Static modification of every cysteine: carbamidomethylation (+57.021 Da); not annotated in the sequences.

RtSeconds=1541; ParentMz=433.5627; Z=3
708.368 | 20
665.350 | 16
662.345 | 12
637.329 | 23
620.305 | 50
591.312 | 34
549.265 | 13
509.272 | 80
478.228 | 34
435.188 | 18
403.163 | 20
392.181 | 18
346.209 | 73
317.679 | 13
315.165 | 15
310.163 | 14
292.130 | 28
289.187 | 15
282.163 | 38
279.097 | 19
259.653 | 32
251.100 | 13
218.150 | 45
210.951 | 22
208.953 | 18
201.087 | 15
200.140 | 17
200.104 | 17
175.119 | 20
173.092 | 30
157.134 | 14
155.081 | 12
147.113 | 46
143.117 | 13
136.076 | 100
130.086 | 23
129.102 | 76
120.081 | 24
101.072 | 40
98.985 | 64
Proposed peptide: AKDYLAQYGAAK
Confidence: near certain
Mods: none
Monoisotopic mass: 1297.6667 Da
Error: -0.3 ppm
Intensity explained: 67%
Bonds covered: 10 of 11
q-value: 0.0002
From protein: Electron transfer flavoprotein alpha-subunit (Alpha-ETF) (Electron transfer flavoprotein large subunit) (ETFLS) (FRAAL5877, Q0RDG7)
Protein's organism: Frankia alni
Neutral mass: 1297.666 Da
Residues whose order the peaks leave open: A1-K2
Ion assignments: 101.072: imm. Q | 129.102: y1-H2O | 130.086: y1-NH3 | 136.076: imm. Y | 147.113: y1 | 200.104: internal AQ | 200.140: b2 | 218.150: y2 | 251.100: internal DY-CO | 279.097: internal DY | 289.187: y3 | 292.130: internal QY | 315.165: b3 | 346.209: y4 | 392.181: internal DYL | 478.228: b4 | 509.272: y5 | 591.312: b5 | 620.305: y6-NH3 | 637.329: y6 | 662.345: b6 | 708.368: y7

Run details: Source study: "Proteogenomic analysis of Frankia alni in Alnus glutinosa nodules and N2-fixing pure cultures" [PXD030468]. Sample from Frankia alni. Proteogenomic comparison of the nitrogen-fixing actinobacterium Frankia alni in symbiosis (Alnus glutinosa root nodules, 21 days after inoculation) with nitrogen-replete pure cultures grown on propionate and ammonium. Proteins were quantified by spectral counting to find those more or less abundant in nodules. The sample: strain: ACN14a. Digestion was done with trypsin. Data acquired on Q Exactive HF.